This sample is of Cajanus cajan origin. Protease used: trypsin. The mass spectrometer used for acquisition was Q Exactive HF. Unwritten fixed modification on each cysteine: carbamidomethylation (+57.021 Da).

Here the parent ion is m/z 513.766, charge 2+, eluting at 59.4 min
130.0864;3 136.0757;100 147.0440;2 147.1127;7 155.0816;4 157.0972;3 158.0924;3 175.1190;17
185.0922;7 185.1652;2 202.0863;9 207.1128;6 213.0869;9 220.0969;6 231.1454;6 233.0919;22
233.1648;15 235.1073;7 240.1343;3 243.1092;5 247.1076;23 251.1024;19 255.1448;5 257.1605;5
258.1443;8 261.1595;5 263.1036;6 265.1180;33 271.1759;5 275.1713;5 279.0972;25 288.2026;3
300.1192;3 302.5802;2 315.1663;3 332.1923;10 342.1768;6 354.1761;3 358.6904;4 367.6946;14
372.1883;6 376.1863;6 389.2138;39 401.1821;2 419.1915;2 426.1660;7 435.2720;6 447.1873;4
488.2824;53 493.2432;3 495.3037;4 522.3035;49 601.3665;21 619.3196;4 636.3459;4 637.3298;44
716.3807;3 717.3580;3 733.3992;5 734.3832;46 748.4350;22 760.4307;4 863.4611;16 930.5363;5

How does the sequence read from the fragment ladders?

The precursor at m/z 513.766, charge 2+, has a neutral mass of 1025.517 Da.

We read the y series from the C-terminus, starting from water plus a proton (19.018):
y1 147.1127: +128.0949 = K
y2 275.1713: +128.0586 = Q
y3 332.1923: +57.0210 = G
y4 389.2138: +57.0215 = G
y5 488.2824: +99.0686 = V
y6 601.3665: +113.0841 = L/I
y7 748.4350: +147.0685 = F
y8 863.4611: +115.0261 = D
Delta (MH+ - last y): 163.06 = Y

b ladder as read from the N-terminus, with a proton (1.007) as the base:
b2 279.0972: +278.0899 = possibly D + Y, or F + M, or M + M(+15.99)
b3 426.1660: +147.0688 = F

The peptide in the match is YDFIVGGQK, at 1025.518 Da by calculation. Telling L from I takes more than these masses.

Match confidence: confident
Peaks accounted for: y(1)-NH3 = 130.09 | Y immonium = 136.08 | y(1) = 147.11 | internal VG = 157.10 | internal FI-CO = 233.16 | internal DF-CO = 235.11 | internal GGQ = 243.11 | a(2) = 251.10 | y(2)-H2O = 257.16 | y(2)-NH3 = 258.14 | internal FI = 261.16 | internal DF = 263.10 | y(2) = 275.17 | b(2) = 279.10 | y(3)-NH3 = 315.17 | y(3) = 332.19 | internal VGGQ = 342.18 | y(4)-NH3 = 372.19 | internal DFI = 376.19 | y(4) = 389.21 | b(3) = 426.17 | y(5) = 488.28 | y(6) = 601.37 | y(7) = 748.44 | y(8) = 863.46